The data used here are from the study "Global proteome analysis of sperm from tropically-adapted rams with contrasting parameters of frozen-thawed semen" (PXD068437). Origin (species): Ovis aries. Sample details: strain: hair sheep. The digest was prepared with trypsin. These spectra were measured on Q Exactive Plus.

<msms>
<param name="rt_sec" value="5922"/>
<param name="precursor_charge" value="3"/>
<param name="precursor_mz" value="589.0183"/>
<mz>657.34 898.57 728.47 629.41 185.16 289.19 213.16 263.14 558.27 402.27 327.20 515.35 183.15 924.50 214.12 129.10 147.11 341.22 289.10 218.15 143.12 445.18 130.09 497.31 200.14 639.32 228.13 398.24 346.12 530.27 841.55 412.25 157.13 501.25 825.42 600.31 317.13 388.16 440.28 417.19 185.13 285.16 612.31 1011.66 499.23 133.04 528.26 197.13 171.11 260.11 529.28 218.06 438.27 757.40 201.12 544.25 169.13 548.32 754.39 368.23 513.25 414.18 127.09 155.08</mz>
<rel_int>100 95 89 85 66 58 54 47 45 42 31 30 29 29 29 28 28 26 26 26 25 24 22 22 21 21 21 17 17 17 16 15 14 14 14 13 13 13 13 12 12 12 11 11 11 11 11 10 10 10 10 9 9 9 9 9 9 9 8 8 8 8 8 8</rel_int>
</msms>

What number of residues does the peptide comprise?
Residues: 18.

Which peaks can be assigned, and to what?
  147.11 y1
  218.15 y2
  289.19 y3
  402.27 y4
  515.35 y5
  728.47 y7
  841.55 y8
  898.57 y9
  1011.66 y10
  213.16 b2
  529.28 b5
  600.31 b6
  657.34 b7
  754.39 b8
  924.50 b10
  129.10 y1-H2O
  130.09 y1-NH3
  200.14 y2-H2O
  201.12 y2-NH3
  639.32 b7-H2O
  185.16 a2
  127.09 internal GP-CO
  143.12 internal IG-CO
  155.08 internal GP
  157.13 internal LA-CO
  171.11 internal IG
  185.13 internal LA
  214.12 internal VN
  218.06 internal C[+57.0215]G
  228.13 internal NL
  260.11 internal VC[+57.0215]
  289.10 internal C[+57.0215]GA
  317.13 internal VC[+57.0215]G
  327.20 internal LVN
  341.22 internal NLL
  346.12 internal C[+57.0215]GAG
  388.16 internal VC[+57.0215]GA
  440.28 internal LVNL
  133.04 Imm-C(cam)

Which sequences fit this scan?
VLVC[+57.0215]GAGPIGLVNLLAAK
P(correct): 99%

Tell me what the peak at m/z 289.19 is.
Ion: y3. m/z: 289.19. Corresponds to the last 3 residues (AAK), charge 1+.

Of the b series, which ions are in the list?
b2, b5, b6, b7, b8 and b10.

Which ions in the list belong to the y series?
y1, y2, y3, y4, y5, y7, y8, y9 and y10.